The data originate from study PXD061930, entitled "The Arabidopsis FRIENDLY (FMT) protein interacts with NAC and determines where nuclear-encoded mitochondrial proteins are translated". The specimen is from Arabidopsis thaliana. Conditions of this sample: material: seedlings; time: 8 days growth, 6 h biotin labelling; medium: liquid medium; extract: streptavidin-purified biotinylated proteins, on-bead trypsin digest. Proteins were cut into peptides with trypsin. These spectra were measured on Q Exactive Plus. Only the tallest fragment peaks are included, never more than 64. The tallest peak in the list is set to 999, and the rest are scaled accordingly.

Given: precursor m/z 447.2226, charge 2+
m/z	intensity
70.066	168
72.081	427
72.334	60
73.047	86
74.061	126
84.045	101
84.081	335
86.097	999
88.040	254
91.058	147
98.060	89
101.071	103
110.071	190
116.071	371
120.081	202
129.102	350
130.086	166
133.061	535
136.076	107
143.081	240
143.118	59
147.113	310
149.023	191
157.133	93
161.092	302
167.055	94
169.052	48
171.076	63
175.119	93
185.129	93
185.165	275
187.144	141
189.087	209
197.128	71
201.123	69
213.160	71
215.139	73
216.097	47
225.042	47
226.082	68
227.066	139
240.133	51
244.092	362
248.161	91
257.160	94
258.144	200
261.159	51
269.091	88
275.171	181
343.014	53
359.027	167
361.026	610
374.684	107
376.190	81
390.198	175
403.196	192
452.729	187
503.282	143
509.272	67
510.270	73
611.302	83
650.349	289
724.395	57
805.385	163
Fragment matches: 86.097: L/I immonium | 244.092: b(2) | 129.102: y(1)-H2O | 84.081: K-NH3 immonium | 147.113: y(1) | 650.349: y(5) | 88.040: a(1) | 120.081: F immonium | 258.144: y(2)-NH3 | 275.171: y(2) | 390.198: y(3) | 130.086: y(1)-NH3 | 503.282: y(4) | 227.066: b(2)-NH3 | 101.071: Q immonium | 84.045: Q-NH3 immonium | 257.160: y(2)-H2O | 226.082: b(2)-H2O | 216.097: a(2)
Putative peptide: DQFLDQK
Confidence: very strong
Modified residues: none
Molecular formula: C39H60N10O14
Theoretical neutral mass: 892.4290 Da
Bonds covered: 5 of 6
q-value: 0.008
Protein: Alpha,alpha-trehalose-phosphate synthase [UDP-forming] 5 (TPS5, O23617)
Organism: Arabidopsis thaliana
Measured neutral mass: 892.431 Da